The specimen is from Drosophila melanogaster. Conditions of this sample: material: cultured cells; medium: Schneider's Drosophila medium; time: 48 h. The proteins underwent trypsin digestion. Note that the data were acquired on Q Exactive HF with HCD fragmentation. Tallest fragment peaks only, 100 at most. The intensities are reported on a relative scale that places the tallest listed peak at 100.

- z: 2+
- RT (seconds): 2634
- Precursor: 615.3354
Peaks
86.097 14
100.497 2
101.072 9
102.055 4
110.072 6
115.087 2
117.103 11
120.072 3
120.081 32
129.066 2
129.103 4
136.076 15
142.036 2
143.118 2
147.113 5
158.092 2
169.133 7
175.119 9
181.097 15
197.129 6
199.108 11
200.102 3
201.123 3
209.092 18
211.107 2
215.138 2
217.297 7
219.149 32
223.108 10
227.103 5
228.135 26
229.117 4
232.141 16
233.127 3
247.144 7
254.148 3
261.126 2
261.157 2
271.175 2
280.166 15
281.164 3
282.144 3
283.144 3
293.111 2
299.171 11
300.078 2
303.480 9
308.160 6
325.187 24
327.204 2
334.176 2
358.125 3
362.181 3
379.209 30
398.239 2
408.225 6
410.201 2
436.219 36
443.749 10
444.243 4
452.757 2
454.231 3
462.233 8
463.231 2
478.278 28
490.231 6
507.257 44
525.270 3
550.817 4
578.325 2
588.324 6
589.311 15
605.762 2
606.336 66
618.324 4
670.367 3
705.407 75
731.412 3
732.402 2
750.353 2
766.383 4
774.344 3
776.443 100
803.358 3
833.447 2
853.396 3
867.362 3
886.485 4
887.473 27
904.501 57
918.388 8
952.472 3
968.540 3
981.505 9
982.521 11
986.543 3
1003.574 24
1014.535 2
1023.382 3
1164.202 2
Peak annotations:
175.119 → y1
232.141 → y2
379.209 → y3
478.278 → y4
606.336 → y5
705.407 → y6
776.443 → y7
904.501 → y8
452.757 → y8++
1003.574 → y9
550.817 → y10++
227.103 → b2
454.231 → b4
525.270 → b5
158.092 → y1-NH3
362.181 → y3-NH3
589.311 → y5-NH3
887.473 → y8-NH3
444.243 → y8-NH3++
986.543 → y9-NH3
209.092 → b2-H2O
308.160 → b3-H2O
436.219 → b4-H2O
507.257 → b5-H2O
833.447 → b8-H2O
981.505 → b9-NH3
102.055 → a1
199.108 → a2
169.133 → internal PV-CO
197.129 → internal PV
200.102 → internal QA
219.149 → internal VF-CO
228.135 → internal VQ
247.144 → internal VF
299.171 → internal VQA
325.187 → internal PVQ
327.204 → internal VQV
398.239 → internal VQAV
101.072 → imm(Q)
120.081 → imm(F)
Hits: {"EPVQAVQVFGR": "very high"}
Calculated monoisotopic mass: 1228.6564 Da | Matched intensity: 74% | Bond coverage: 10 of 10 | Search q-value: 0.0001 | Organism: Drosophila melanogaster | Observed mass: 1228.656 Da | Order not shown by the fragments: none